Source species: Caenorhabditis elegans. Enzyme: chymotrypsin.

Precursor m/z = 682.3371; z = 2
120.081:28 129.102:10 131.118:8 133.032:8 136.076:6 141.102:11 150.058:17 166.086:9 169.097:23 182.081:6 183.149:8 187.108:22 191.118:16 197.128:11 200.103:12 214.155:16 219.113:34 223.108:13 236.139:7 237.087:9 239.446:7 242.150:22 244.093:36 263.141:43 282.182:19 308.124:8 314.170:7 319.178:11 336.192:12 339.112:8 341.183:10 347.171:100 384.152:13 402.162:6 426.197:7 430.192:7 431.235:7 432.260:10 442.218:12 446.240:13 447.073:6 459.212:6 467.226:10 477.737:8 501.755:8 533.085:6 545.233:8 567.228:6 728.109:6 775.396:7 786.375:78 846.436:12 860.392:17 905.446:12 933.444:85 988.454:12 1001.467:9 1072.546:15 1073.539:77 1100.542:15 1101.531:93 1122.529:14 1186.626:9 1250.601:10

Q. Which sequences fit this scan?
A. LQGDRTDFPALM (prob. 99%)

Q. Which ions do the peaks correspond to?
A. 120.081 (immonium F), 150.058 (y1), 214.155 (a2), 242.150 (b2), 263.141 (y2), 282.182 (int PAL), 431.235 (y4), 467.226 (b8^2), 786.375 (b7), 905.446 (a8), 933.444 (b8), 1073.539 (a10), 1101.531 (b10), 1122.529 (y10), 1250.601 (y11)